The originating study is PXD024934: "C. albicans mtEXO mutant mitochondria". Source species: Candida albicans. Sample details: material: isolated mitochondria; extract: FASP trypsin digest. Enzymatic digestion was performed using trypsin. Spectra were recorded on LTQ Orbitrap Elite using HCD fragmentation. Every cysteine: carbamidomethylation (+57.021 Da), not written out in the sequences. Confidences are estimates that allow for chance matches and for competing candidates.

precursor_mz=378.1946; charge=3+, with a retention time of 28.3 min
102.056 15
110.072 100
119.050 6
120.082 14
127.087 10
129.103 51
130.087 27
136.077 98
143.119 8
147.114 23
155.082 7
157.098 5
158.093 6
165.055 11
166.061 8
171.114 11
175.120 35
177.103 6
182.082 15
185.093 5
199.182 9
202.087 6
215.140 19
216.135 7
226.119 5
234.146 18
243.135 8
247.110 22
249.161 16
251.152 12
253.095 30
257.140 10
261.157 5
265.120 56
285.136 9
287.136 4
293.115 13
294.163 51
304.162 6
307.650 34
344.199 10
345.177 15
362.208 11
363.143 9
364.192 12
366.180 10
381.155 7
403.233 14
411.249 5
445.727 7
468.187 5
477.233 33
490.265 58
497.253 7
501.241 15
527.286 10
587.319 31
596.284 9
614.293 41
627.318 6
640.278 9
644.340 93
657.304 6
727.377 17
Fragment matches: 102.056 -> Imm-E | 110.072 -> Imm-H | 129.103 -> y1-H2O | 130.087 -> y1-NH3 | 136.077 -> Imm-Y | 147.114 -> y1 | 215.140 -> a2 | 216.135 -> y2-H2O | 234.146 -> y2 | 243.135 -> b2 | 251.152 -> internal LH | 253.095 -> internal HD | 265.120 -> internal EY-CO | 293.115 -> internal EY | 307.650 -> y5²⁺ | 344.199 -> y3-H2O | 345.177 -> y3-NH3 | 362.208 -> y3 | 364.192 -> y6²⁺ | 366.180 -> internal LHD | 381.155 -> internal HDQ | 445.727 -> y7²⁺ | 468.187 -> internal HDQS | 477.233 -> y4 | 501.241 -> y8-H2O²⁺ | 596.284 -> y5-H2O | 614.293 -> y5 | 727.377 -> y6
ID: IEYLHDQSK
Estimated confidence: high
Modifications: none; Elemental formula: C50H77N13O17; Calculated mass: 1131.5560 Da; Error: +5.2 ppm; Matched intensity: 57%; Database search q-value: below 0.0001; From protein: Sam51p (SAM51, A0A1D8PN01); Measured neutral mass: 1131.562 Da; Order not shown by the fragments: I1-E2